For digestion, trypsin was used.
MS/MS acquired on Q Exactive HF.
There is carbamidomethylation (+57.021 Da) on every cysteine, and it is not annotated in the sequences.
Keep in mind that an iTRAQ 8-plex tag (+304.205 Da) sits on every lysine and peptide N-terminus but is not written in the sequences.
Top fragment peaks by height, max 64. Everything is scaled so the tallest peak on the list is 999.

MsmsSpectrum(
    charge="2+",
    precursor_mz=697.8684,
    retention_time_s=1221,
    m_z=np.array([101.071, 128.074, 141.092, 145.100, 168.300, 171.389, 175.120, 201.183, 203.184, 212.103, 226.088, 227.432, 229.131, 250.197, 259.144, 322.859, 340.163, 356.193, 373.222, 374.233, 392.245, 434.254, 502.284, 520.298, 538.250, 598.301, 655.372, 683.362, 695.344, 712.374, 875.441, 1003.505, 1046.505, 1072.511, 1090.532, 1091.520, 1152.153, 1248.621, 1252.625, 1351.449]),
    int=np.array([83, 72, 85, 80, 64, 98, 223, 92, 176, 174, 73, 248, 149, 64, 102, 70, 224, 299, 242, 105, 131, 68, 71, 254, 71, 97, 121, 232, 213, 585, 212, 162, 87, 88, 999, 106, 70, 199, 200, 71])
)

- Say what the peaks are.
  y_6 = 712.374, y_3-NH3 = 356.193, b_2 = 520.298, y_3 = 373.222, b_3 = 683.362, int(PNQ) = 340.163, y_1 = 175.120, y_6-NH3 = 695.344, y_7 = 875.441, int(PN) = 212.103, y_8 = 1003.505, b_1 = 392.245, a_3 = 655.372, y_2-NH3 = 259.144, y_5-NH3 = 598.301, Q immonium = 101.071, b_2-H2O = 502.284

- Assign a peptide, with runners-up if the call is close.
  SQYPNQPTR - 98%

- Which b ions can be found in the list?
  b1, b2 and b3.

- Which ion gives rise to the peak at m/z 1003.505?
  m/z 1003.505: y_8, the last 8 residues (QYPNQPTR), charge 1+.